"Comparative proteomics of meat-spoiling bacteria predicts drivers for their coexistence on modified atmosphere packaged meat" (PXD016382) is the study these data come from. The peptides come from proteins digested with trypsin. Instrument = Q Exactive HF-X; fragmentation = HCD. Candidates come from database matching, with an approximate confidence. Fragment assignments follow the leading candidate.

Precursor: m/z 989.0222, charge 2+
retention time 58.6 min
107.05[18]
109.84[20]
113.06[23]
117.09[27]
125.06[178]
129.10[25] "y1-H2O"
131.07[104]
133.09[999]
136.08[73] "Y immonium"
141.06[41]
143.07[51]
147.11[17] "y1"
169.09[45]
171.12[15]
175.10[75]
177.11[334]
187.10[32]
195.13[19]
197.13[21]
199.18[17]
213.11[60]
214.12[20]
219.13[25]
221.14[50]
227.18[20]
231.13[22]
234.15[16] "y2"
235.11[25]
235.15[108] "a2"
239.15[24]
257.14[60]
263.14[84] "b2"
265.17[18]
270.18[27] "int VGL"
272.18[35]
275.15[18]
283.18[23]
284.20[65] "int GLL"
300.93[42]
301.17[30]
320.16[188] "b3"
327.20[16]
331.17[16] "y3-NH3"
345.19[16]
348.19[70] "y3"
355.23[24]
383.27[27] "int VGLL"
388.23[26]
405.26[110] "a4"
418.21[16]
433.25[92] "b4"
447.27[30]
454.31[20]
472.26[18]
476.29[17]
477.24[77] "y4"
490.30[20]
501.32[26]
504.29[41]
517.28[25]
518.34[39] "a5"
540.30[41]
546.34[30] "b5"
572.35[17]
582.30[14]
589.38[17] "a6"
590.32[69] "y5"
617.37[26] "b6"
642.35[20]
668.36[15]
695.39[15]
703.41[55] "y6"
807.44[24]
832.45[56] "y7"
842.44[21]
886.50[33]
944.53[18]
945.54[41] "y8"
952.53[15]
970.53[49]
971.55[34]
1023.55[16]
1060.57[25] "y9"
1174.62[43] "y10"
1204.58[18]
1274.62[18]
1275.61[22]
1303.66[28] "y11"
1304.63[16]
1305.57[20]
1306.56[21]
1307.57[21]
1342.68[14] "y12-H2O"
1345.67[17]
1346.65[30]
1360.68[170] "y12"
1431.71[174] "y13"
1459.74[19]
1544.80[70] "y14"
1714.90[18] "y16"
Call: YVGLLAGENDIELLENSK, probability 0.99
Formula: C87H141N21O31
Monoisotopic mass: 1976.0102 Da
Precursor error: +9.9 ppm
Share of listed intensity explained: 36%
Neutral mass: 1976.030 Da
Peptide ends: one end was not made by the enzyme